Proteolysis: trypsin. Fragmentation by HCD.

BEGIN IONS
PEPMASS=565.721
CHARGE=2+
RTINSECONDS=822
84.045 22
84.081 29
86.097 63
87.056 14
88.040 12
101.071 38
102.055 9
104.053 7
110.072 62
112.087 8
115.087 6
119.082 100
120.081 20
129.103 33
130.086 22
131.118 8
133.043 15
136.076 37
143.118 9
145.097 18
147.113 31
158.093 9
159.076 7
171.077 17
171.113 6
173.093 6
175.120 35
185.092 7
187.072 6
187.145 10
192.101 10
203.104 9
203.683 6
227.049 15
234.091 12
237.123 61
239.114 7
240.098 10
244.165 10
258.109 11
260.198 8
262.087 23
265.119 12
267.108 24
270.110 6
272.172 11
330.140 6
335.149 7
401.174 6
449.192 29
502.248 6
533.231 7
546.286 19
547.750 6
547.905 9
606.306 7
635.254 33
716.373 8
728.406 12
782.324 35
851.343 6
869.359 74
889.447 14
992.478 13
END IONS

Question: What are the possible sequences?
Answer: TC[Carbamidomethyl]SFADNC[Carbamidomethyl]R, 99%

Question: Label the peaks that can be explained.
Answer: 87.056: imm(N), 88.040: imm(D), 112.087: imm(R-NH3), 120.081: imm(F), 133.043: imm(C(cam)), 158.093: y1-NH3, 175.120: y1, 234.091: a2, 262.087: b2, 335.149: y2, 449.192: y3, 635.254: y5, 782.324: y6, 851.343: y7-H2O, 869.359: y7